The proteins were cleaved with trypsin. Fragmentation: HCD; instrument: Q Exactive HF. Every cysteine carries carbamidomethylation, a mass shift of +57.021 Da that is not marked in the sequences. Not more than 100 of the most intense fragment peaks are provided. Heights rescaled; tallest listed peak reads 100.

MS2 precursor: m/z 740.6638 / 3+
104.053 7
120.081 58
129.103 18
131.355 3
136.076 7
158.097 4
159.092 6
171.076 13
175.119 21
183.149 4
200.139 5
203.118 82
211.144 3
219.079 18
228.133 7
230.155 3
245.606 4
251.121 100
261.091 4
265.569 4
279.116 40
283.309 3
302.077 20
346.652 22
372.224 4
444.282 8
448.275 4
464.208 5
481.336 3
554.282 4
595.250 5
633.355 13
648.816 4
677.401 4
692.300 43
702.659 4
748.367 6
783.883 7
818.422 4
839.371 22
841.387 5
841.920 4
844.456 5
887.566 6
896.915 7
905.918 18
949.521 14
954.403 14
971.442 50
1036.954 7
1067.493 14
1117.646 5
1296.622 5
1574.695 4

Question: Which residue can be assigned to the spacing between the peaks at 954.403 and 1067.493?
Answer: Difference 113.090, in line with leucine or isoleucine (L/I) (residue mass 113.084).

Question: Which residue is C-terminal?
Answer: The residue is arginine (R).

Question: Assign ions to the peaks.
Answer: 104.053 (Imm-M), 120.081 (Imm-F), 175.119 (y1), 219.079 (int. MS), 251.121 (a2), 261.091 (int. ME), 279.116 (b2), 346.652 (y6^2), 464.208 (y4), 595.250 (y5), 648.816 (y11^2), 692.300 (y6), 748.367 (y13^2), 783.883 (y14^2), 839.371 (y7), 841.387 (y15^2), 896.915 (y16-18^2), 905.918 (y16^2), 954.403 (y8), 971.442 (y17^2), 1036.954 (y18^2), 1067.493 (y9), 1296.622 (y11)

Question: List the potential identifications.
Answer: FMMEDAQATKLDFPMSSDR
Estimated confidence: 99%

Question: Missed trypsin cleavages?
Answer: The peptide has 1, after K10.

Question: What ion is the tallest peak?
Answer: m/z 251.121 is assigned as a2, that is, the first 2 residues (FM), charge 1+, minus CO.

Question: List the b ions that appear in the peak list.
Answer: b2.

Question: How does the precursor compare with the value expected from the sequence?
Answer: Calculation gives m/z 740.6638, hence an error of -0.1 ppm.